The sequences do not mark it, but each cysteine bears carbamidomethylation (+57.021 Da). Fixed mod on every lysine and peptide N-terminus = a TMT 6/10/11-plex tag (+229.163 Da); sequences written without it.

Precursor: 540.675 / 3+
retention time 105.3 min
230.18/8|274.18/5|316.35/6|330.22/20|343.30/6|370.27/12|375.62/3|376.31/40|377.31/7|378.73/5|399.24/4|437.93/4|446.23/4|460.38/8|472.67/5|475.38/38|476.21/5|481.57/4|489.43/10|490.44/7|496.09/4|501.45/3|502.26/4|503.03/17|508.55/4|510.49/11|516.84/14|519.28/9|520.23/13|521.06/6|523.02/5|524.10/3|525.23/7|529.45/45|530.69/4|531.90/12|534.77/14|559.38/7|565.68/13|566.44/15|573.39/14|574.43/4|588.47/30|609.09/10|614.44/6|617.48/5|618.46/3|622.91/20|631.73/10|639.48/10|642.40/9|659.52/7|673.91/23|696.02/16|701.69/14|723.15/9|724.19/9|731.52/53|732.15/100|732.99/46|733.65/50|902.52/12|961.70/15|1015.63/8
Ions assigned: y1 376.31, y2 475.38, y3 588.47, y4 701.69, y6 961.70, y6^2+ 481.57, y7^2+ 559.38, y8^2+ 639.48, b1 343.30, b3 659.52, b3^2+ 330.22, b4^2+ 378.73, b5^2+ 460.38, b6^2+ 516.84, b7^2+ 573.39, b8^2+ 622.91, b3-NH3 642.40, b5-NH3 902.52, b6-NH3 1015.63, p-H2O^3+ 534.77, y1 13C 377.31, y2 13C 476.21
Match: LCRPYIIVK 0.99
Modifications: only the fixed ones
Molecular formula: C70[13C]8H132N16[15N]2O16S
Monoisotopic mass: 1618.9998 Da
Intensity explained: 34%
Cleavages seen: 8 of 8
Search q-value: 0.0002
From protein: DNA-directed RNA polymerase III subunit RPC2 (POLR3B, Q9NW08)
Stretches of unproven order: none

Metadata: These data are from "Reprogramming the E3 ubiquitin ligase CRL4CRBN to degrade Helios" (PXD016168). Species: Homo sapiens. Recorded for this sample: run type: fraction series; strain: Jurkat; material: cells; health: T-cell acute lymphoblastic leukemia cell line; time: 4 hours; tmt channels: vehicle (DMSO) x3, ALV1 1 µM, ALV2 1 µM; fraction: 20. Digested with trypsin. Acquisition: CID on Orbitrap Fusion Lumos. Fragment masses are of low resolution, good to about 0.5 m/z.